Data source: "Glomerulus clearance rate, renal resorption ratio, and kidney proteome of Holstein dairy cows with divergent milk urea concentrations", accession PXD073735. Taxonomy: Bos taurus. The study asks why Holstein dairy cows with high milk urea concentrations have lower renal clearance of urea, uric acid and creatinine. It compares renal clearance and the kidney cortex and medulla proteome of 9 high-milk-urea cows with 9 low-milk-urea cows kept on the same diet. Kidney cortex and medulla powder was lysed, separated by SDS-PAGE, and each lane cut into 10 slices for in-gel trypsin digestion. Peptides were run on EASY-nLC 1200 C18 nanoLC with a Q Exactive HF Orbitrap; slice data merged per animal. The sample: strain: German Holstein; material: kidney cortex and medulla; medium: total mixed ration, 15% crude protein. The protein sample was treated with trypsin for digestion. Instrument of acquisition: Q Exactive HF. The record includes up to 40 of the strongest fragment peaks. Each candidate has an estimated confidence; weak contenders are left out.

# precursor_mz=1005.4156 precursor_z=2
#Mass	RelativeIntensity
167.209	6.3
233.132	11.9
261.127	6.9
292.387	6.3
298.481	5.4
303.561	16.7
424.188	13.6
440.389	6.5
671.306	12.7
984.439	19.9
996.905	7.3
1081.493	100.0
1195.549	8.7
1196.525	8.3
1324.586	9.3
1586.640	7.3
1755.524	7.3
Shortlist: {"M[Oxidation]LYDM[Oxidation]ENPPTDEYFGR": 0.90}
Mods: oxidation on M1 and oxidation on M5; Chemical formula: C87H124N20O31S2; Calculated mass: 2008.8183 Da; Mass error: -0.8 ppm; Intensity explained: 78%; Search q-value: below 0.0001; Measured neutral mass: 2008.817 Da
Matched peaks: 233.132 = a2, 261.127 = b2, 424.188 = b3, 671.306 = y5, 984.439 = y8, 996.905 = prec-NH3^2, 1081.493 = y9, 1195.549 = y10, 1324.586 = y11, 1586.640 = y13